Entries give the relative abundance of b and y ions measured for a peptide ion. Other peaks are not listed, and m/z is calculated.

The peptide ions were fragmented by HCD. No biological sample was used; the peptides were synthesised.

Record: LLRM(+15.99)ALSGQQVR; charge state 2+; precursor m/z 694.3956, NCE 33
175.119; 1.000 (y1)
227.175; 0.252 (b2)
274.187; 0.075 (y2)
383.277; 0.406 (b3)
587.326; 0.292 (y5)
674.358; 0.421 (y6)
787.442; 0.257 (y7)
858.479; 0.305 (y8)
858.487; 0.305 (b8)

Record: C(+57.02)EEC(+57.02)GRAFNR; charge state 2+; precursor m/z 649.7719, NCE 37
175.119; 1.000 (y1)
290.081; 0.663 (b2)
419.123; 0.376 (b3)
440.714; 0.589 (y7(2+))
505.235; 0.420 (y8(2+))
507.267; 0.348 (y4)
1124.425; 0.318 (b9)

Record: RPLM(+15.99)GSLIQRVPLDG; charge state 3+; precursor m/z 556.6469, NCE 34
191.066; 0.403 (y2)
254.161; 0.089 (b2)
257.644; 0.062 (b4(2+))
304.150; 0.032 (y3)
329.671; 0.120 (b6(2+))
367.245; 0.102 (b3)
386.213; 0.048 (b7(2+))
401.203; 0.266 (y4)
442.755; 0.017 (b8(2+))
500.271; 0.028 (y5)
514.281; 0.058 (b4)
571.302; 0.067 (b5)
584.835; 1.000 (b10(2+))
634.369; 0.425 (b11(2+))
656.373; 0.114 (y6)
658.334; 0.245 (b6)
682.895; 0.034 (b12(2+))
739.437; 0.342 (b13(2+))
756.416; 0.018 (y14(2+))
771.418; 0.508 (b7)
784.431; 0.433 (y7)
796.951; 0.086 (b14(2+))
884.502; 0.061 (b8)
897.515; 0.192 (y8)
1010.599; 0.032 (y9)

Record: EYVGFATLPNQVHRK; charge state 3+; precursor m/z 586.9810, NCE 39
147.113; 0.175 (y1)
293.113; 0.161 (b2)
303.214; 0.086 (y2)
391.225; 0.048 (y6(2+))
439.751; 0.354 (y7(2+))
496.293; 0.081 (y8(2+))
539.341; 0.080 (y4)
546.817; 0.028 (y9(2+))
582.336; 0.025 (y10(2+))
667.400; 0.075 (y5)
781.443; 0.108 (y6)
878.495; 1.000 (y7)
991.580; 0.095 (y8)
1092.627; 0.077 (y9)
1163.664; 0.057 (y10)

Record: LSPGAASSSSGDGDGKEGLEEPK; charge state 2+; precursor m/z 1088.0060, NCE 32
147.113; 0.018 (y1)
244.166; 0.280 (y2)
355.198; 0.085 (b4)
373.208; 0.041 (y3)
502.251; 0.040 (y4)
672.356; 0.074 (y6)
801.399; 0.043 (y7)
839.874; 0.033 (y17(2+))
910.911; 0.024 (y19(2+))
939.422; 0.031 (y20(2+))
986.515; 0.150 (y9)
987.948; 1.000 (y21(2+))
1158.564; 0.190 (y11)
1273.591; 0.032 (y12)
1330.612; 0.057 (y13)
1417.644; 0.072 (y14)
1504.676; 0.107 (y15)
1591.708; 0.052 (y16)
1678.740; 0.096 (y17)
1749.777; 0.042 (y18)

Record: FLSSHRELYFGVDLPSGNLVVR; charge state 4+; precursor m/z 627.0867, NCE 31
175.119; 0.072 (y1)
243.674; 0.008 (y4(2+))
261.160; 0.060 (b2)
274.187; 0.057 (y2)
348.192; 0.010 (b3)
373.256; 0.133 (y3)
421.248; 0.464 (y8(2+))
429.217; 0.019 (b7(2+))
477.790; 0.010 (y9(2+))
485.759; 0.038 (b8(2+))
486.340; 0.058 (y4)
567.291; 0.096 (b9(2+))
572.283; 0.008 (b5)
600.383; 0.056 (y5)
613.349; 0.005 (y12(2+))
640.825; 0.100 (b10(2+))
645.355; 0.007 (y17(3+))
657.404; 0.160 (y6)
669.336; 0.267 (b11(2+))
718.870; 0.086 (b12(2+))
728.384; 0.025 (b6)
744.436; 0.285 (y7)
776.383; 1.000 (b13(2+))
832.925; 0.105 (b14(2+))
841.489; 0.325 (y8)
857.426; 0.010 (b7)
881.452; 0.006 (b15(2+))
970.510; 0.043 (b8)
1010.500; 0.018 (b18(2+))
1133.574; 0.044 (b9)
1280.642; 0.008 (b10)
1337.664; 0.010 (b11)
1551.759; 0.015 (b13)

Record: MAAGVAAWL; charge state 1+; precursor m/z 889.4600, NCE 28
203.085; 0.084 (b2)
274.122; 0.144 (b3)
318.181; 0.379 (y2)
331.143; 0.337 (b4)
389.218; 0.052 (y3)
430.212; 0.544 (b5)
501.249; 0.966 (b6)
572.286; 1.000 (b7)
758.365; 0.509 (b8)

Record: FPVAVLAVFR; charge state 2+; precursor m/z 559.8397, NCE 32
175.119; 0.067 (y1)
245.128; 0.330 (b2)
322.187; 0.045 (y2)
344.197; 0.103 (b3)
388.245; 0.012 (y7(2+))
415.234; 0.158 (b4)
421.256; 0.073 (y3)
486.305; 0.346 (y9(2+))
492.293; 0.300 (y4)
514.302; 0.044 (b5)
605.377; 0.523 (y5)
627.386; 0.022 (b6)
698.424; 0.013 (b7)
704.445; 0.426 (y6)
775.482; 1.000 (y7)
874.551; 0.626 (y8)
971.604; 0.096 (y9)

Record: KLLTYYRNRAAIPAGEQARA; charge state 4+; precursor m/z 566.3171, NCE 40
242.186; 0.071 (b2)
246.156; 0.047 (y2)
317.193; 0.113 (y3)
400.206; 0.186 (y8(2+))
445.252; 0.358 (y4)
574.294; 0.096 (y5)
631.316; 0.533 (y6)
636.666; 0.087 (y17(3+))
674.361; 0.799 (y18(3+))
675.886; 0.078 (b11(2+))
702.353; 0.358 (y7)
712.055; 1.000 (y19(3+))
732.428; 0.070 (b12(2+))
799.406; 0.616 (y8)
1054.564; 0.077 (y11)

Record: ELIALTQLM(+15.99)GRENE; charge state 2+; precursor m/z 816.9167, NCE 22
148.060; 0.034 (y1)
243.134; 0.744 (b2)
262.103; 0.317 (y2)
356.218; 0.598 (b3)
391.146; 0.189 (y3)
427.255; 1.000 (b4)
496.727; 0.017 (y8(2+))
540.339; 0.551 (b5)
547.247; 0.205 (y4)
547.251; 0.205 (y9(2+))
603.793; 0.108 (y10(2+))
604.269; 0.730 (y5)
621.847; 0.089 (b11(2+))
639.311; 0.263 (y11(2+))
641.387; 0.239 (b6)
686.369; 0.119 (b12(2+))
695.853; 0.398 (y12(2+))
743.390; 0.290 (b13(2+))
751.304; 0.538 (y6)
769.445; 0.189 (b7)
864.388; 0.456 (y7)
882.529; 0.179 (b8)
992.447; 0.397 (y8)
1029.565; 0.174 (b9)
1086.586; 0.032 (b10)
1093.494; 0.896 (y9)
1206.578; 0.339 (y10)
1242.688; 0.141 (b11)
1277.615; 0.381 (y11)
1371.730; 0.112 (b12)
1390.699; 0.054 (y12)

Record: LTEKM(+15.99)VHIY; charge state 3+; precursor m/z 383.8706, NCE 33
182.081; 1.000 (y1)
215.139; 0.098 (b2)
295.165; 0.311 (y2)
403.715; 0.114 (y6(2+))
428.223; 0.082 (b7(2+))
432.224; 0.325 (y3)
468.236; 0.073 (y7(2+))
472.277; 0.027 (b4)
518.760; 0.091 (y8(2+))
531.293; 0.129 (y4)
718.380; 0.047 (b6)
806.423; 0.147 (y6)

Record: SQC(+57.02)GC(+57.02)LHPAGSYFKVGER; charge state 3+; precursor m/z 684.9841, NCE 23
175.119; 0.025 (y1)
216.098; 0.298 (b2)
361.183; 0.013 (y3)
368.211; 0.014 (y6(2+))
376.129; 0.059 (b3)
460.251; 0.026 (y4)
588.346; 0.015 (y5)
605.814; 0.210 (y11(2+))
674.344; 0.110 (y12(2+))
730.886; 0.056 (y13(2+))
735.415; 0.011 (y6)
810.901; 0.050 (y14(2+))
839.412; 0.303 (y15(2+))
843.324; 0.053 (b7)
846.885; 0.014 (b15(2+))
919.427; 1.000 (y16(2+))
939.917; 0.011 (b17(2+))
1113.569; 0.013 (y10)
1210.621; 0.037 (y11)

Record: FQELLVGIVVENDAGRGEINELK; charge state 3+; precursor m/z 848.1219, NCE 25
147.113; 0.021 (y1)
260.197; 0.045 (y2)
276.134; 0.477 (b2)
405.177; 0.286 (b3)
503.282; 0.021 (y4)
518.261; 0.224 (b4)
616.366; 0.020 (y5)
631.345; 0.131 (b5)
658.334; 0.033 (y12(2+))
722.855; 0.033 (y13(2+))
730.413; 0.134 (b6)
772.389; 0.113 (y14(2+))
787.435; 0.041 (b7)
821.923; 0.200 (y15(2+))
878.465; 0.132 (y16(2+))
900.519; 0.022 (b8)
906.976; 1.000 (y17(2+))
956.510; 0.764 (y18(2+))
1013.052; 0.470 (y19(2+))
1069.594; 0.300 (y20(2+))
1086.590; 0.038 (y10)
1134.116; 0.694 (y21(2+))

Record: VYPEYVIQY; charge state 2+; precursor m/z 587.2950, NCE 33
182.081; 0.529 (y1)
263.139; 0.199 (b2)
310.140; 0.156 (y2)
423.224; 0.047 (y3)
489.234; 1.000 (b4)
652.298; 0.192 (b5)
751.366; 0.318 (b6)
864.450; 0.026 (b7)
911.451; 0.034 (y7)